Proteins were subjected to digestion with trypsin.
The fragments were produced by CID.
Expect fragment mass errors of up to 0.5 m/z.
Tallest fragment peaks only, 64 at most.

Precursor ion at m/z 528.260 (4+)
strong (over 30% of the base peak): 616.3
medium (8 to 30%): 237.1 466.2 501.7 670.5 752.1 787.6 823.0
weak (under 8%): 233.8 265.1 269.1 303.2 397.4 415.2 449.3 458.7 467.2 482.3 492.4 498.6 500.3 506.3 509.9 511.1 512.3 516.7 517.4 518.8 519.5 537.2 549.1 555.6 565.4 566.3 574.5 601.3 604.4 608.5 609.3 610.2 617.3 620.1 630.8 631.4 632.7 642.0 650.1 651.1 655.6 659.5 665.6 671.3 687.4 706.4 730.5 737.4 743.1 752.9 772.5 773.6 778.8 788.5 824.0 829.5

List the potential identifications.
1) TYYHNMVTHLLEAAYQR 99%

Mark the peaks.
ion	m/z
a2	237.1
b2	265.1
y2	303.2
y3	466.2
y3 iso1	467.2
b12 3+	501.7
y5	608.5
y5 iso1	609.3
y15 3+	616.3
y16 3+	670.5
y6	737.4
b12 2+	752.1
y13 2+	773.6
b13 2+	787.6
b14 2+	823.0

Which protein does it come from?
Oligopeptidase F (pepF, A0A0H3KGB8), residues 450 to 466.

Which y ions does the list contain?
y2, y3, y5, y6, y13, y15 and y16.

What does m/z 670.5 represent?
You are looking at y16 3+ at m/z 670.5, which corresponds to the last 16 residues (YYHNMVTHLLEAAYQR), charge 3+.

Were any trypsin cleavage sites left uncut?
The peptide contains none.